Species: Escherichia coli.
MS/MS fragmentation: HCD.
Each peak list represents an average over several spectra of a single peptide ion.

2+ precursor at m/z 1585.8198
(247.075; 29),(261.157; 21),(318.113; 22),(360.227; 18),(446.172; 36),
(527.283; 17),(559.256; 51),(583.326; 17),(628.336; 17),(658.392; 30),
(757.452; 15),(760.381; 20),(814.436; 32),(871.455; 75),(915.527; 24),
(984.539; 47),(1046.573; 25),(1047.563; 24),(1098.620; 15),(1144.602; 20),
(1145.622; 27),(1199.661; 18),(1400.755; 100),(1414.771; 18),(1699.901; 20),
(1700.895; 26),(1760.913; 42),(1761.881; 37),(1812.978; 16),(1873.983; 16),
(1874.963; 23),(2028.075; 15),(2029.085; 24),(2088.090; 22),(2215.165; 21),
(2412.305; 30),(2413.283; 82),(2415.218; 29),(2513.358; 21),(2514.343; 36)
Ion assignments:
| m/z | ion |
|---|---|
| 2413.28 | y22 iso1 |
| 871.46 | y8 |
| 559.26 | b5 |
| 984.54 | y9 |
| 446.17 | b4 |
| 2514.34 | y23 iso1 |
| 814.44 | y7 |
| 2412.31 | y22 |
| 247.08 | b2 |
| 1874.96 | y17 iso1 |
| 318.11 | b3 |
| 2088.09 | y19 |
| 261.16 | y2 |
| 2513.36 | y23 |
| 360.23 | y3 |
| 1873.98 | y17 |
Possible identities:
  DMAQLVTPNITLINTMTN(deam)TILGPEEVVNK (0.85)
  DMAQLVTPNITLIN(deam)TMTNTILGPEEVVNK (0.10)
Modified residues: deamidation on N18 | Protein match: DNA polymerase I (polA, P00582) | Stretches of unproven order: D1-M2, P8-I10, T11-L12, I13-I20, P23-V26, N28-K29